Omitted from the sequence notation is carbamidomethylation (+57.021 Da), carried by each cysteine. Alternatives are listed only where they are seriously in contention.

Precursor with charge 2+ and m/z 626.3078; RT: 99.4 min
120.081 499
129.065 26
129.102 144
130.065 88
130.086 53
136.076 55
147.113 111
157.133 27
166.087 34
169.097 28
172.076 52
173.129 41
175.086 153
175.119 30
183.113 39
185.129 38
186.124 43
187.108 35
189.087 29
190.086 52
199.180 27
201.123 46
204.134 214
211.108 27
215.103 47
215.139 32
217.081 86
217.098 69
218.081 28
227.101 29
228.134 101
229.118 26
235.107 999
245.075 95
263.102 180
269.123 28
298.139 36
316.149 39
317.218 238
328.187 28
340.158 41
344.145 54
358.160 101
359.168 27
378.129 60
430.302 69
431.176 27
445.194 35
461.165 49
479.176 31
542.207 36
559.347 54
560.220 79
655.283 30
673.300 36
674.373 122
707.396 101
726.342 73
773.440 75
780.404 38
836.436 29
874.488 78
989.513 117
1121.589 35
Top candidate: DFDTVDEILGK (confidence 99%)
Elemental formula: C55H86N12O21; Mass error: -1.6 ppm; Cleavages seen: 9 of 10; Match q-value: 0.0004
Assigned peaks: {"y1+": 147.11, "y2+": 204.13, "y3+": 317.22, "y4+": 430.30, "y5+": 559.35, "y6+": 674.37, "y7+": 773.44, "y8+": 874.49, "y9+": 989.51, "b2+": 263.10, "b3+": 378.13, "b4+": 479.18, "y1-H2O+": 129.10, "y1-NH3+": 130.09, "y2-H2O+": 186.12, "y2-NH3+": 187.11, "b4-H2O+": 461.17, "a2+": 235.11, "TV-CO internal": 173.13, "TV-H2O internal": 183.11, "DT-CO internal": 189.09, "TV internal": 201.12, "VD internal": 215.10, "DT internal": 217.08, "DE internal": 245.08, "DTV-H2O internal": 298.14, "DTV internal": 316.15, "VDE internal": 344.15, "DEI internal": 358.16, "DTVD internal": 431.18, "TVDE internal": 445.19, "imm(F)": 120.08}

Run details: Experimental condition: organism: Clostridium kluyveri-dominated enrichment culture; material: cell pellet; medium: mineral medium. The digesting enzyme was trypsin. Note that the data were acquired on Q Exactive with HCD fragmentation.